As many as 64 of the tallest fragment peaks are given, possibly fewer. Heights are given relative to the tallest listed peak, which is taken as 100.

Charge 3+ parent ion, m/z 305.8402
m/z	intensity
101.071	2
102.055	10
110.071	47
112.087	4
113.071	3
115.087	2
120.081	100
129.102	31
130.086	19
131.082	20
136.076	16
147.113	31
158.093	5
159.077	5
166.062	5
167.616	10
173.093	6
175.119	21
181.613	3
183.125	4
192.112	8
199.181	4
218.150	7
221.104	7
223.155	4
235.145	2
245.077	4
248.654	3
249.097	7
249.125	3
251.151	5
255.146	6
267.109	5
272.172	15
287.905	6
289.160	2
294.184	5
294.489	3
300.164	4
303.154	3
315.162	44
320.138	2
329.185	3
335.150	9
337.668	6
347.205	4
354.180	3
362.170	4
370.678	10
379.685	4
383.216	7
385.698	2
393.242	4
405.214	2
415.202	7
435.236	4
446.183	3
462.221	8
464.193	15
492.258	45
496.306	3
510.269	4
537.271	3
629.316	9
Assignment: KLHNEFK [very high]
Mods: none
Chemical formula: C42H66N12O11
Theoretical neutral mass: 914.4974 Da
Precursor error: +1.5 ppm
Share of listed intensity explained: 41%
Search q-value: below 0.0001
Observed mass: 914.499 Da
Residues whose order the peaks leave open: K1-L2, N4-E5
Peak assignments:
- y1, 147.113
- y2, 294.184
- y4, 537.271
- y5++, 337.668
- y1-H2O, 129.102
- y1-NH3, 130.086
- y3-H2O, 405.214
- y6-NH3++, 385.698
- b3-NH3++, 181.613
- b5-NH3++, 303.154
- p-NH3+++, 300.164
- immonium E, 102.055
- immonium H, 110.071
- immonium F, 120.081

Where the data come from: The analysed material came from Bombyx mori. Sample details: material: whole animal; time: pupa, day 3 post-pupation; stage: pupa. Peptides were generated by digestion with trypsin. Spectra were recorded on Orbitrap Exploris 480 using HCD fragmentation.